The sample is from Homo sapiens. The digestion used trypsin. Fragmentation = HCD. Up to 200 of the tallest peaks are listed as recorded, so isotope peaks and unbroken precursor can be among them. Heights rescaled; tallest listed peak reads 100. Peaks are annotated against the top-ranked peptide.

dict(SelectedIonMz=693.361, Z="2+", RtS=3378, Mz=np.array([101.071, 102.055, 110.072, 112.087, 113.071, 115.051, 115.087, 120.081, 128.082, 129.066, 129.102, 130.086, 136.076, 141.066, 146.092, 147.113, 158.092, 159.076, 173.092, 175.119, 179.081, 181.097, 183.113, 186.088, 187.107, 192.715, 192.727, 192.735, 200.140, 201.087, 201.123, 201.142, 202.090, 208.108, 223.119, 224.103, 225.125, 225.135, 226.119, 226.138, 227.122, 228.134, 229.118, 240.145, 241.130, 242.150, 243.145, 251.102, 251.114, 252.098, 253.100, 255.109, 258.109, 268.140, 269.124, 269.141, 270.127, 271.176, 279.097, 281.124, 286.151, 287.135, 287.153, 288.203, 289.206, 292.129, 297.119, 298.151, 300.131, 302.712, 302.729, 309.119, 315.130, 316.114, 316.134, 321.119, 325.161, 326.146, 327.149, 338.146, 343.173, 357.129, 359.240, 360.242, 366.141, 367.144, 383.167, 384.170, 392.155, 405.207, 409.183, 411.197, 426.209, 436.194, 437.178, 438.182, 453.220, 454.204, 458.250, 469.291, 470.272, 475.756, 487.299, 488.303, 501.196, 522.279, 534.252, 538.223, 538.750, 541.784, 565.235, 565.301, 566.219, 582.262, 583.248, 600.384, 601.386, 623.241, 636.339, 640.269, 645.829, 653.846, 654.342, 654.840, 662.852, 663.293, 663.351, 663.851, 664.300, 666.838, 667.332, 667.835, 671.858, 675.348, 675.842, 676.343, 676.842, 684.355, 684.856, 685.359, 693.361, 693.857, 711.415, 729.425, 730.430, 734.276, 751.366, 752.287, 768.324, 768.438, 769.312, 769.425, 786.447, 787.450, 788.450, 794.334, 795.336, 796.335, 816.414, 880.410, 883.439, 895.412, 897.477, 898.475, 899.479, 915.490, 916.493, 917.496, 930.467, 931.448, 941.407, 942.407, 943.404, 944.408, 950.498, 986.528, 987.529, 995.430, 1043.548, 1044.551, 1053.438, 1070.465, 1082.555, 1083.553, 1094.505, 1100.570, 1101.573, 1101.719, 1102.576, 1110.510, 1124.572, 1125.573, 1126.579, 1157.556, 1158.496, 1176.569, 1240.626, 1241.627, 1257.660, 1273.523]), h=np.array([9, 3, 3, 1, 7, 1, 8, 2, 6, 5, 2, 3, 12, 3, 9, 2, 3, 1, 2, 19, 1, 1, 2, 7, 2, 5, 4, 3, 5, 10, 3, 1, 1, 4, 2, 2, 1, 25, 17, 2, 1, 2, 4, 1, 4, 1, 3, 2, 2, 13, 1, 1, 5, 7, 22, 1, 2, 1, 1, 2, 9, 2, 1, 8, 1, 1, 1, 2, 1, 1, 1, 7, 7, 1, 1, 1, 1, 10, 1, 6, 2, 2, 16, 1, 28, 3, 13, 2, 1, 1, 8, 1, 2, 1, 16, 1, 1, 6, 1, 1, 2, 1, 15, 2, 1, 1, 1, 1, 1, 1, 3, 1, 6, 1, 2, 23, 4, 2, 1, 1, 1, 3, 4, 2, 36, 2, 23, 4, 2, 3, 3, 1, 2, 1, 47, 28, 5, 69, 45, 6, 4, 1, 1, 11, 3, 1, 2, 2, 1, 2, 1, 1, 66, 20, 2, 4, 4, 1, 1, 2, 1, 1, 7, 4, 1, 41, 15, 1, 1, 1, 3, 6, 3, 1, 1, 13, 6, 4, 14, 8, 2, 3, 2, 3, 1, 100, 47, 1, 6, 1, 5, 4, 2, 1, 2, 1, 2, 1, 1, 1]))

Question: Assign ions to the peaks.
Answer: 175.119 is y1, 288.203 is y2, 359.240 is y3, 487.299 is y4, 600.384 is y5, 729.425 is y6, 786.447 is y7, 915.490 is y8, 458.250 is y8^2+, 986.528 is y9, 1043.548 is y10, 522.279 is y10^2+, 1100.570 is y11, 1257.660 is y12, 286.151 is b2, 343.173 is b3, 158.092 is y1-17, 271.176 is y2-17, 469.291 is y4-18, 470.272 is y4-17, 711.415 is y6-18, 768.438 is y7-18, 769.425 is y7-17, 897.477 is y8-18, 1082.555 is y11-18, 1083.553 is y11-17, 541.784 is y11-18^2+, 1240.626 is y12-17, 268.140 is b2-18, 269.124 is b2-17, 325.161 is b3-18, 326.146 is b3-17, 383.167 is b4-17, 453.220 is b5-18, 454.204 is b5-17, 582.262 is b6-18, 583.248 is b6-17, 292.129 is b6-17^2+, 640.269 is b7-17, 768.324 is b8-18, 769.312 is b8-17, 101.071 is a1, 684.355 is parent-18^2+, 693.361 is parent^2+, 115.051 is int(GG), 129.066 is int(GA), 173.092 is int(AE-28), 186.088 is int(GGA), 201.087 is int(AE), 242.150 is int(LQ), 258.109 is int(GAE), 315.130 is int(GGAE), 316.114 is int(EGE), 102.055 is imm. E, 112.087 is imm. R-17, 202.090 is int(AE) isotope, 269.141 is b2-18 isotope, 270.127 is b2-17 isotope, 287.153 is b2 isotope, 289.206 is y2 isotope, 316.134 is int(GGAE) isotope, 327.149 is b3-17 isotope, 360.242 is y3 isotope, 384.170 is b4-17 isotope, 488.303 is y4 isotope, 601.386 is y5 isotope, 684.856 is parent-18^2+ isotope, 685.359 is parent-18^2+ 2nd isotope, 693.857 is parent^2+ isotope, 730.430 is y6 isotope, 787.450 is y7 isotope, 788.450 is y7 2nd isotope, 898.475 is y8-18 isotope, 899.479 is y8-18 2nd isotope, 916.493 is y8 isotope, 917.496 is y8 2nd isotope, 987.529 is y9 isotope, 1044.551 is y10 isotope, 1101.573 is y11 isotope, 1102.576 is y11 2nd isotope, 1241.627 is y12-17 isotope

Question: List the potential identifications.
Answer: QR[Deamidated]GGAEGELQALR
How sure: 99%

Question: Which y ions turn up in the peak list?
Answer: y1, y2, y3, y4, y5, y6, y7, y8, y9, y10, y11 and y12.

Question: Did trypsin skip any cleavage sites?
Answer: Missed cleavages: none.